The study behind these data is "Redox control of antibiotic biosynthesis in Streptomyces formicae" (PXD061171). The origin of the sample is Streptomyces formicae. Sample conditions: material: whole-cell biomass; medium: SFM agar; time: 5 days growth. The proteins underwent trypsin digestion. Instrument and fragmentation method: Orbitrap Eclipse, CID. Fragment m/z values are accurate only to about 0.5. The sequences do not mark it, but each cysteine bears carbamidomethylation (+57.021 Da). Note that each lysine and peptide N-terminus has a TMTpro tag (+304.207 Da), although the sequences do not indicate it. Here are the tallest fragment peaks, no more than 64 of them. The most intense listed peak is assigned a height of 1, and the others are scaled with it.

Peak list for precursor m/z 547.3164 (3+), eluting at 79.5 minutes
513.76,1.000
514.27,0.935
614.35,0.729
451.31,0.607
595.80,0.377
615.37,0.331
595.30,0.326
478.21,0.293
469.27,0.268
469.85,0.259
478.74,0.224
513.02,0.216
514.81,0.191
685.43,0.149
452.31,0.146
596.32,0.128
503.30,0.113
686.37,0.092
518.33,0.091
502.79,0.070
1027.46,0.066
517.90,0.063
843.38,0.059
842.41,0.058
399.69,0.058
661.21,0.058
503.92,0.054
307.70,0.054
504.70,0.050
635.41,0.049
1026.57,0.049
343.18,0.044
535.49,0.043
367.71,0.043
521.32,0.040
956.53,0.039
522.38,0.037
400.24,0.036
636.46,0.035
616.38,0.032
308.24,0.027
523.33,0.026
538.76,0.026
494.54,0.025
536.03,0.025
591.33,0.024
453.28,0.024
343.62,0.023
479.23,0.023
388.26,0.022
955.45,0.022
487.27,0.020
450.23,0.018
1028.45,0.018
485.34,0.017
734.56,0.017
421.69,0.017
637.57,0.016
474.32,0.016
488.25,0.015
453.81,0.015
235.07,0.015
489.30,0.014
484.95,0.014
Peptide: YSWTLAYK
Match confidence: very strong
Modifications: only the fixed ones; Formula: C67[13C]14H120N12[15N]4O19; Monoisotopic mass: 1638.9267 Da; Source protein: Large secreted protein (KY5_7925, A0A291QN84); Residues: 329-336; Species: Streptomyces formicae; Neutral mass: 1638.927 Da; Order taken from the database: Y1-T4
Peak labels: 307.70 [y(2)++] | 399.69 [y(4)++] | 451.31 [y(1)] | 452.31 [y(1) iso1] | 469.27 [b(5)-H2O++] | 478.21 [b(5)++] | 513.76 [b(6)++] | 595.80 [b(7)++] | 614.35 [y(2)] | 615.37 [y(2) iso1] | 685.43 [y(3)] | 842.41 [b(4)] | 955.45 [b(5)] | 1026.57 [b(6)]